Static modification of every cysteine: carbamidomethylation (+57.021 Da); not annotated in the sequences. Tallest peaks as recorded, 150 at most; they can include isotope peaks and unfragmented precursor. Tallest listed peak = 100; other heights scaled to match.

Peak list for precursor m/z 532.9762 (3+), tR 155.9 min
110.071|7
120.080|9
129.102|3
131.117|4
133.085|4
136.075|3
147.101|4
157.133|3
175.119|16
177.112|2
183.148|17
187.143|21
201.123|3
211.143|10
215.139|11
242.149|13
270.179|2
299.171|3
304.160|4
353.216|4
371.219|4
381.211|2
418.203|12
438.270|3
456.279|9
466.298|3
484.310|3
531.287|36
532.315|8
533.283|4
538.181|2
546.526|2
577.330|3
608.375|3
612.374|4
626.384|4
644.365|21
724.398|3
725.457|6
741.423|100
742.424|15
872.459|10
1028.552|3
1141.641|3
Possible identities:
* TLLQIGVMPLLNER (99%)
Precursor mass error: -0.1 ppm
Matched intensity: 81%
Bond coverage: 11 of 13
Precursor neutral mass: 1595.907 Da
Interpreted peaks: 175.119 = y_1; 304.160 = y_2; 418.203 = y_3; 531.287 = y_4; 644.365 = y_5; 741.423 = y_6; 371.219 = y_6^2+; 872.459 = y_7; 1028.552 = y_9; 1141.641 = y_10; 215.139 = b_2; 456.279 = b_4; 626.384 = b_6; 725.457 = b_7; 724.398 = y_6-17; 438.270 = b_4-18; 608.375 = b_6-18; 187.143 = a_2; 183.148 = int(PL-28); 211.143 = int(PL); 242.149 = int(LQ); 270.179 = int(IGV); 299.171 = int(QIG); 742.424 = y_6 iso1

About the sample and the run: Peptides were generated by digestion with trypsin. Instrument used: Q Exactive Plus.